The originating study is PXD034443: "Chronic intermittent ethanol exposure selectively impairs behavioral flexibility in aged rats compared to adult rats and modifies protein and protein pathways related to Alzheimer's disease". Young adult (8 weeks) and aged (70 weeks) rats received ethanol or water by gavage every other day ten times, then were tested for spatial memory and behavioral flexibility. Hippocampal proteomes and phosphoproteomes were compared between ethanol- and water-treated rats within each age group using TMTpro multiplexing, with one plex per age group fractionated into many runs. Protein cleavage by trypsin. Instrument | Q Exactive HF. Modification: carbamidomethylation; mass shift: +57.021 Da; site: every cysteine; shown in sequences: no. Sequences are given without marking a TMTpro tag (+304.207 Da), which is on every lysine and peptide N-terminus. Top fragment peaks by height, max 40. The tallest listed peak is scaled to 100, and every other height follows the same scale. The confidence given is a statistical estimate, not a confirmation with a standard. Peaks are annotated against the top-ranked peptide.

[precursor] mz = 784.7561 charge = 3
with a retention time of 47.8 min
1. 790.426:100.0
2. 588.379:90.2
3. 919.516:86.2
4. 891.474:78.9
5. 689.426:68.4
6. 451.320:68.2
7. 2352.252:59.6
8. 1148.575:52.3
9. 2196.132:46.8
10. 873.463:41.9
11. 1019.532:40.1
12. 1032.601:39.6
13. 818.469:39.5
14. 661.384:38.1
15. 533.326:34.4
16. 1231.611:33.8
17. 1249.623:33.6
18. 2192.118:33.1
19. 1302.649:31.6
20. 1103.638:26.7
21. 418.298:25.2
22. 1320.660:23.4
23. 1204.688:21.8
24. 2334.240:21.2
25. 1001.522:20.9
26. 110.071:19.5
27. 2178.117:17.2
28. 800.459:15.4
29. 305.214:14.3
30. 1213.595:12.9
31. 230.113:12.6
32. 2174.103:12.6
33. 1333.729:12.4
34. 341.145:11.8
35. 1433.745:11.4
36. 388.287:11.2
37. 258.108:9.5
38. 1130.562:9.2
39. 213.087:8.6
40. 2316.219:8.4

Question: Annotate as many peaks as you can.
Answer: y(1) +K (451.320), y(2) +H (588.379), y(3) +T (689.426), y(4) +E (818.469), y(5) +T (919.516), y(6) +L (1032.601), y(7) +A (1103.638), y(8) +T (1204.688), y(9) +E (1333.729), b(1) +I (418.298), b(2) +D (533.326), b(3) +Q (661.384), b(4) +E (790.426), b(5) +T (891.474), b(6) +Q (1019.532), b(7) +E (1148.575), b(8) +T (1249.623), b(9) +A (1320.660), b(10) +L (1433.745), y(4)-H2O (800.459), b(5)-H2O (873.463), b(6)-H2O (1001.522), b(7)-H2O (1130.562), b(8)-H2O (1231.611), b(9)-H2O (1302.649), precursor (2352.252), internal TQ (230.113), internal QE (258.108), immonium H (110.071), whole tag (305.214)

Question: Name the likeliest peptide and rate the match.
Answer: IDQETQETALTETHK
Confidence: very high

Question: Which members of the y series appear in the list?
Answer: y1, y2, y3, y4, y5, y6, y7, y8 and y9.

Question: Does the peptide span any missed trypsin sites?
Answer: No site was missed.

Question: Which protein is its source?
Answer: Formin 2 (Fmn2, A0A8I6AUE2), residues 1492 to 1506.

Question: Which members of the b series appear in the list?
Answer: b1, b2, b3, b4, b5, b6, b7, b8, b9 and b10.